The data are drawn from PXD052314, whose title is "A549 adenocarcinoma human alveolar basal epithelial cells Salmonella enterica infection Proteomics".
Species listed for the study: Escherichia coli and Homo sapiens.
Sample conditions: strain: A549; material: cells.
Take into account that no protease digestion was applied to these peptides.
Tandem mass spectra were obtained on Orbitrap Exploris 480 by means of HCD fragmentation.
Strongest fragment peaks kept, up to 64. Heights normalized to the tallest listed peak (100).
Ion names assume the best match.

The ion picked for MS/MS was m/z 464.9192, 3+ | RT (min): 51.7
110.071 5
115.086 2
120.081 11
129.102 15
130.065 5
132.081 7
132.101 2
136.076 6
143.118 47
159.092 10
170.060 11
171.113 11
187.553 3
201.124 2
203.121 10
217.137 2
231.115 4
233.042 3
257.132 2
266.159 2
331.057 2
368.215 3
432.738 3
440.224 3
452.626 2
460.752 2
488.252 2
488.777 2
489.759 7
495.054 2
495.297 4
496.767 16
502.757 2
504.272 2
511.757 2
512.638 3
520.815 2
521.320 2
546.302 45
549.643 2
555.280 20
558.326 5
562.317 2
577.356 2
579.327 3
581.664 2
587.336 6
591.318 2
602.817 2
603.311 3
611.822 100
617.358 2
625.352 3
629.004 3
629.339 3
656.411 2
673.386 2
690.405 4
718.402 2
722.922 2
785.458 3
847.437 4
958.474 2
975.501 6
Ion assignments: 132.101 y_1; 579.327 y_5; 368.215 y_6(2+); 432.738 y_7(2+); 496.767 y_8(2+); 546.302 y_9(2+); 611.822 y_10(2+); 171.113 b_2; 201.124 y_2-H2O; 718.402 y_6-NH3; 847.437 y_7-NH3; 975.501 y_8-NH3; 488.252 y_8-NH3(2+); 602.817 y_10-H2O(2+); 603.311 y_10-NH3(2+); 143.118 a_2; 203.121 int(MV-CO); 231.115 int(MV); 120.081 immonium F
Peptide call: GLMVQERFGRSL (99%)
Modified residues: none
Calculated monoisotopic mass: 1391.7344 Da
Mass error: +1.0 ppm
Explained intensity: 61%
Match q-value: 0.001
Protein: Alpha-aminoadipic semialdehyde dehydrogenase (ALDH7A1, P49419)
Residues: 283-294
Taxon: Homo sapiens
Precursor neutral mass: 1391.736 Da